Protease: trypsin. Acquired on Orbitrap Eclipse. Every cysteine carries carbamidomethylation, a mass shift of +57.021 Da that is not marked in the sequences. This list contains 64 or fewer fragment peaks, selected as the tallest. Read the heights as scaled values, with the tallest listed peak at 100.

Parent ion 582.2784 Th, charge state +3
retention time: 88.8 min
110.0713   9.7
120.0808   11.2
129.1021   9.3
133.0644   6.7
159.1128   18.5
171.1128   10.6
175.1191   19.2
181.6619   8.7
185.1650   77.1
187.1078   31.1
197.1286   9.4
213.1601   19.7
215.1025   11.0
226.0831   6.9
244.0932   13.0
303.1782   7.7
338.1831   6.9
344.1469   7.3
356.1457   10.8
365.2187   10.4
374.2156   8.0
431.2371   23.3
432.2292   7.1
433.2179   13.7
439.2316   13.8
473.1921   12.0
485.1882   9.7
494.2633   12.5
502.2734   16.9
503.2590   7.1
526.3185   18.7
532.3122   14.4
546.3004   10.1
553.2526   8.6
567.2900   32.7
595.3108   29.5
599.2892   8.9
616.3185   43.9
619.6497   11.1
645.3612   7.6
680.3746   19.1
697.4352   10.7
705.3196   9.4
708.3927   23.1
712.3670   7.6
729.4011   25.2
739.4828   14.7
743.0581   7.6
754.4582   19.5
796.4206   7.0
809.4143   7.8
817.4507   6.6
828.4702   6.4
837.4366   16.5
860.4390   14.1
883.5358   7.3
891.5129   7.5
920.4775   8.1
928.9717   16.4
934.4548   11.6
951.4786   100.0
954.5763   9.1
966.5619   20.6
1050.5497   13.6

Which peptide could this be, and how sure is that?
DVEELSDEVLNAGAQR
How sure: fairly high

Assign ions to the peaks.
175.1191 y1 | 187.1078 a2 | 215.1025 b2 | 303.1782 y2 | 344.1469 b3 | 374.2156 y3 | 431.2371 y4 | 473.1921 b4 | 502.2734 y5 | 599.2892 y6-17 | 616.3185 y6 | 729.4011 y7 | 828.4702 y8